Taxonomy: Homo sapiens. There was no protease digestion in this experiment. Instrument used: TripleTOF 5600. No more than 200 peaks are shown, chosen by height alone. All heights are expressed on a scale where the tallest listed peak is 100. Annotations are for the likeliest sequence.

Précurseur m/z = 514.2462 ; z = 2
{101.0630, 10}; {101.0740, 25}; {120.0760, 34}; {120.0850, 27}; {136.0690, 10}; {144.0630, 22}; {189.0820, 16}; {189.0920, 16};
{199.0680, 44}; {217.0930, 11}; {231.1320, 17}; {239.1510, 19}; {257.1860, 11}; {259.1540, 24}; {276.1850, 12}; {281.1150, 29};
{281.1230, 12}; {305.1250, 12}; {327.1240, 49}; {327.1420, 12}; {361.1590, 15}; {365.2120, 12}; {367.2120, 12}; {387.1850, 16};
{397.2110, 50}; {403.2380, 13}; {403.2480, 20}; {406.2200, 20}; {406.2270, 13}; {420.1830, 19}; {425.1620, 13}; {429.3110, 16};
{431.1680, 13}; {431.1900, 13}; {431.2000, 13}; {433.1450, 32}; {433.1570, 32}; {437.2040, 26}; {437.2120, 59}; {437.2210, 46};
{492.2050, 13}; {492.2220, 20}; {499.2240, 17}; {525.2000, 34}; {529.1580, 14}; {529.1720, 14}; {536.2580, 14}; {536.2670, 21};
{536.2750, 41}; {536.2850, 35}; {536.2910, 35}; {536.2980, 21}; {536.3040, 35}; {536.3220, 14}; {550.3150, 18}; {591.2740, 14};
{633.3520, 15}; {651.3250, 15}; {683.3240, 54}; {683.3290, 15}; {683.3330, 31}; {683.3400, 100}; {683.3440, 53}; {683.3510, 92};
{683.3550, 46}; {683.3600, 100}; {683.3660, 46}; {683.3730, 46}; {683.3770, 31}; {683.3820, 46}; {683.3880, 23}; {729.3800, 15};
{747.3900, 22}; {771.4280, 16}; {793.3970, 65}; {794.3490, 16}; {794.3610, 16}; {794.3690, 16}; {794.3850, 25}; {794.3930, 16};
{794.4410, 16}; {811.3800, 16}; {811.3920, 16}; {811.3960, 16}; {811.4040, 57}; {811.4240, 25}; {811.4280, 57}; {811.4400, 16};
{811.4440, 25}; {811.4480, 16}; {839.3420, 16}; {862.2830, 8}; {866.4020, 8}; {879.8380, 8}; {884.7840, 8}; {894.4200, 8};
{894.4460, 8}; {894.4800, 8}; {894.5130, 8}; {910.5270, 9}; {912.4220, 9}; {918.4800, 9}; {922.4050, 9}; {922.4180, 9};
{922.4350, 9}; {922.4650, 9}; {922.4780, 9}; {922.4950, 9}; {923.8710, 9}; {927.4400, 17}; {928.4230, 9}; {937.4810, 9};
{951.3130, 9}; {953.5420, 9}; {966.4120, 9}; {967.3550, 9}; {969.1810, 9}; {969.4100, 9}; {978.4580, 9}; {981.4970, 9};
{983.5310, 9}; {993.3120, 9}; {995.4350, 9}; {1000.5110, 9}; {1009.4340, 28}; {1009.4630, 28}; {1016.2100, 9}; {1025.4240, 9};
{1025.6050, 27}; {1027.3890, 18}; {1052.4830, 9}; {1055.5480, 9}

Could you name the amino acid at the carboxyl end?
D, aspartate.

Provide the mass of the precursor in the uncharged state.
1026.478 Da, found by subtracting 1.00728 from the m/z and multiplying the difference by 2.

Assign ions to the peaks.
281.1150: y2+
437.2120: y3+
536.2850: y4+
683.3510: y5+
811.4040: y6+
406.2200: y6++
912.4220: y7+
492.2050: b4+
591.2740: b5+
747.3900: b6+
894.4460: b7+
420.1830: y3-NH3+
793.3970: y6-H2O+
794.3850: y6-NH3+
397.2110: y6-H2O++
199.0680: b2-H2O+
327.1240: b3-H2O+
729.3800: b6-H2O+
189.0820: a2+
403.2480: int(FVR)
550.3150: int(FVRF)
101.0740: immonium Q

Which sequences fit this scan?
DTQFVRFD (confidence 99%)